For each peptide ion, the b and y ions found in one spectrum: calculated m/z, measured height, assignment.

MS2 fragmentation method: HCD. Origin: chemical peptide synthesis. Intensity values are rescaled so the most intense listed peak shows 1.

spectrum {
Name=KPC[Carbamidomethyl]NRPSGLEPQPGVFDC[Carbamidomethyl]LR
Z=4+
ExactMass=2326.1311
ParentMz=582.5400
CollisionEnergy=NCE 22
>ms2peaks
682.841,1.00 <b12(2+)>
570.285,0.57 <b10(2+)>
482.239,0.53 <y8(2+)>
963.472,0.35 <y8>
710.329,0.34 <y5>
759.878,0.24 <b14(2+)>
809.397,0.15 <y6>
809.412,0.15 <b15(2+)>
618.811,0.13 <b11(2+)>
355.668,0.09 <y5(2+)>
563.261,0.09 <y4>
506.921,0.07 <b14(3+)>
455.563,0.07 <b12(3+)>
866.419,0.06 <y7>
226.155,0.05 <b2>
505.764,0.04 <b9(2+)>
448.234,0.02 <y3>
405.202,0.01 <y6(2+)>
539.944,0.01 <b15(3+)>
}

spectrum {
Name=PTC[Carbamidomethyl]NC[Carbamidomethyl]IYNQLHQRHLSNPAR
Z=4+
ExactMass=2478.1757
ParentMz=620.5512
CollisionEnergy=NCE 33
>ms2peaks
867.451,1.00 <y14(2+)>
785.919,0.78 <y13(2+)>
608.326,0.69 <y10(2+)>
761.032,0.45 <y18(3+)>
794.715,0.40 <y19(3+)>
664.868,0.40 <y11(2+)>
728.898,0.29 <y12(2+)>
544.284,0.27 <y5>
175.119,0.24 <y1>
578.636,0.24 <y14(3+)>
707.689,0.24 <y17(3+)>
1004.008,0.23 <y16(2+)>
539.797,0.23 <y9(2+)>
633.212,0.21 <b5>
746.296,0.20 <b6>
1061.030,0.20 <y17(2+)>
701.306,0.16 <b11(2+)>
199.108,0.16 <b2>
473.181,0.14 <b4>
669.674,0.11 <y16(3+)>
657.368,0.11 <y6>
475.768,0.09 <y8(2+)>
443.581,0.08 <y11(3+)>
}

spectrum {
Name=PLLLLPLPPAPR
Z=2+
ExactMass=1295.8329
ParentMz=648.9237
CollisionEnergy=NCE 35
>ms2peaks
747.451,1.00 <y7>
324.228,0.51 <b3>
211.144,0.43 <b2>
437.312,0.31 <b4>
860.535,0.21 <y8>
537.314,0.13 <y5>
973.619,0.12 <y9>
1086.703,0.09 <y10>
175.119,0.07 <y1>
550.396,0.06 <b5>
272.172,0.03 <y2>
650.398,0.02 <y6>
647.449,0.02 <b6>
440.262,0.01 <y4>
}

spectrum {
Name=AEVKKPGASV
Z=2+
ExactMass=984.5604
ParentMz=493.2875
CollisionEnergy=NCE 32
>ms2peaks
201.087,1.00 <b2>
430.230,0.98 <y5>
686.420,0.80 <y7>
393.248,0.77 <y8(2+)>
558.325,0.61 <y6>
785.488,0.59 <y8>
205.118,0.33 <y2>
343.713,0.19 <y7(2+)>
118.086,0.13 <y1>
457.769,0.13 <y9(2+)>
781.457,0.10 <b8>
300.155,0.07 <b3>
556.345,0.07 <b5>
434.748,0.06 <b9(2+)>
710.420,0.06 <b7>
914.531,0.04 <y9>
868.489,0.03 <b9>
276.155,0.02 <y3>
}

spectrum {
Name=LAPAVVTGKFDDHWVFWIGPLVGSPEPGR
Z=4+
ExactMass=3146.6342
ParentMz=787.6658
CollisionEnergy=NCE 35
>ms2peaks
699.342,1.00 <y7>
555.289,0.54 <y5>
329.193,0.45 <y3>
798.410,0.30 <y8>
642.321,0.20 <y6>
278.148,0.14 <y5(2+)>
175.119,0.12 <y1>
892.462,0.12 <b16(2+)>
1070.554,0.10 <b19(2+)>
185.128,0.10 <b2>
452.287,0.09 <b5>
911.495,0.09 <y9>
818.928,0.09 <b15(2+)>
353.218,0.09 <b4>
985.502,0.08 <b17(2+)>
769.394,0.08 <b14(2+)>
504.777,0.08 <y10(2+)>
1065.569,0.07 <y11>
1008.547,0.06 <y10>
458.236,0.06 <y4>
551.355,0.06 <b6>
282.181,0.05 <b3>
756.404,0.05 <y14(2+)>
321.664,0.05 <y6(2+)>
676.354,0.04 <b13(2+)>
1042.044,0.03 <b18(2+)>
652.403,0.02 <b7>
232.140,0.02 <y2>
}

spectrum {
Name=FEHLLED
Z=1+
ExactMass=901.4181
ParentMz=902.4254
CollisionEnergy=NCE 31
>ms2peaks
414.177,1.00 <b3>
527.261,0.89 <b4>
640.345,0.72 <b5>
769.388,0.54 <b6>
626.314,0.30 <y5>
489.255,0.02 <y4>
755.357,0.02 <y6>
}

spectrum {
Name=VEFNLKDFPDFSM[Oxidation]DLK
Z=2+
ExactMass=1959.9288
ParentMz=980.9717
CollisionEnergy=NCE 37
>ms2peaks
229.118,1.00 <b2>
260.197,0.41 <y2>
968.439,0.29 <y8>
147.113,0.28 <y1>
490.230,0.22 <b4>
846.436,0.19 <b7>
376.187,0.19 <b3>
603.295,0.15 <b10(2+)>
603.314,0.15 <b5>
756.360,0.12 <y6>
1115.508,0.11 <y9>
1230.535,0.10 <y10>
609.291,0.10 <y5>
993.504,0.09 <b8>
522.259,0.05 <y4>
1358.630,0.05 <y11>
1205.584,0.04 <b10>
}

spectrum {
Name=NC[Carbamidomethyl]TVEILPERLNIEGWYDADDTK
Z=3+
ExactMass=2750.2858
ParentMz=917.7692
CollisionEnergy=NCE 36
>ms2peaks
275.081,1.00 <b2>
248.160,0.97 <y2>
549.251,0.43 <y5>
961.450,0.42 <y16(2+)>
147.113,0.39 <y1>
664.278,0.30 <y6>
363.187,0.30 <y3>
478.214,0.28 <y4>
827.342,0.22 <y7>
1139.055,0.20 <y19(2+)>
376.129,0.20 <b3>
1017.992,0.18 <y17(2+)>
1070.443,0.18 <y9>
604.240,0.15 <b5>
1199.485,0.09 <y10>
1013.421,0.09 <y8>
1074.534,0.07 <y18(2+)>
1921.893,0.06 <y16>
848.402,0.06 <y14(2+)>
}

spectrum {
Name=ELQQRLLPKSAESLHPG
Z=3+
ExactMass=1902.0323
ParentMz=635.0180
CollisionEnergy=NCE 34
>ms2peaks
173.092,1.00 <y2>
881.520,0.63 <b7>
797.379,0.18 <y8>
768.436,0.18 <b6>
865.981,0.17 <b15(2+)>
655.352,0.12 <b5>
511.767,0.12 <y10(2+)>
1022.527,0.11 <y10>
310.151,0.10 <y3>
510.267,0.07 <y5>
925.474,0.06 <y9>
710.347,0.05 <y7>
328.180,0.04 <b5(2+)>
830.960,0.04 <y15(2+)>
597.354,0.03 <b10(2+)>
1106.668,0.03 <b9>
384.722,0.03 <b6(2+)>
978.573,0.03 <b8>
740.910,0.03 <b13(2+)>
243.134,0.02 <b2>
639.310,0.02 <y6>
1593.896,0.02 <b14>
766.931,0.02 <y14(2+)>
463.241,0.02 <y9(2+)>
632.872,0.02 <b11(2+)>
441.264,0.01 <b7(2+)>
697.394,0.01 <b12(2+)>
423.235,0.01 <y4>
}

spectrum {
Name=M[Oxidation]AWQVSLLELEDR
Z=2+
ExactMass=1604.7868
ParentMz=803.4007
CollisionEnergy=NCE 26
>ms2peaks
974.515,1.00 <y8>
1073.584,0.60 <y9>
1201.642,0.56 <y10>
405.159,0.48 <b3>
632.286,0.30 <b5>
774.399,0.29 <y6>
533.218,0.25 <b4>
661.315,0.24 <y5>
219.080,0.21 <b2>
1387.722,0.20 <y11>
887.483,0.18 <y7>
532.273,0.13 <y4>
419.188,0.10 <y3>
694.364,0.08 <y11(2+)>
290.146,0.07 <y2>
175.119,0.06 <y1>
945.486,0.04 <b8>
832.402,0.04 <b7>
1458.759,0.03 <y12>
719.318,0.03 <b6>
601.325,0.01 <y10(2+)>
}

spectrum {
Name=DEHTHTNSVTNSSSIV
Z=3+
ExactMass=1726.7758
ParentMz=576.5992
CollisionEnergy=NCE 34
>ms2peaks
118.086,1.00 <y1>
561.744,0.74 <b10(2+)>
461.686,0.66 <b8(2+)>
618.766,0.59 <b11(2+)>
662.282,0.53 <b12(2+)>
511.220,0.45 <b9(2+)>
231.170,0.44 <y2>
245.077,0.32 <b2>
1021.433,0.26 <b9>
382.136,0.20 <b3>
922.365,0.19 <b8>
835.333,0.13 <b7>
620.242,0.13 <b5>
1122.481,0.12 <b10>
418.170,0.11 <b7(2+)>
405.234,0.09 <y4>
483.183,0.08 <b4>
}

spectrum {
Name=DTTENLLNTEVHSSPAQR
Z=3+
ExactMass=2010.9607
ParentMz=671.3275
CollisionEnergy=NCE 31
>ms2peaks
669.842,1.00 <y12(2+)>
783.405,0.68 <y14(2+)>
782.390,0.57 <y7>
613.300,0.55 <y11(2+)>
645.331,0.47 <y6>
726.384,0.35 <y13(2+)>
881.459,0.29 <y8>
558.299,0.29 <y5>
175.119,0.29 <y1>
898.450,0.25 <y16(2+)>
847.926,0.25 <y15(2+)>
217.082,0.24 <b2>
556.278,0.23 <y10(2+)>
471.267,0.21 <y4>
391.699,0.15 <y7(2+)>
1225.592,0.13 <y11>
1010.501,0.13 <y9>
674.299,0.12 <b6>
1111.549,0.09 <y10>
374.215,0.08 <y3>
447.172,0.05 <b4>
}

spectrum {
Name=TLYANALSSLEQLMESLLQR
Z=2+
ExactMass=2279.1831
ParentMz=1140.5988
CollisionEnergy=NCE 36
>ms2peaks
1533.794,1.00 <y13>
1246.646,0.62 <y10>
1446.762,0.56 <y12>
215.139,0.54 <b2>
616.378,0.54 <y5>
876.461,0.53 <y7>
175.119,0.52 <y1>
1646.878,0.42 <y14>
1117.603,0.41 <y9>
989.545,0.37 <y8>
745.420,0.34 <y6>
1359.730,0.33 <y11>
634.320,0.25 <b6>
1717.915,0.24 <y15>
378.202,0.24 <b3>
303.178,0.23 <y2>
416.262,0.19 <y3>
529.346,0.15 <y4>
1831.958,0.15 <y16>
1902.995,0.05 <y17>
}

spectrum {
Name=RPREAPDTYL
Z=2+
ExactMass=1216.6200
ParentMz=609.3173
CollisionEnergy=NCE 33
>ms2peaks
411.714,1.00 <b7(2+)>
543.770,0.13 <b9(2+)>
462.238,0.10 <b8(2+)>
295.165,0.06 <y2>
1061.526,0.06 <y9>
410.262,0.04 <b3>
964.473,0.03 <y8>
132.102,0.03 <y1>
254.161,0.03 <b2>
608.293,0.02 <y5>
354.201,0.02 <b6(2+)>
305.675,0.01 <b5(2+)>
610.342,0.01 <b5>
679.330,0.01 <y6>
}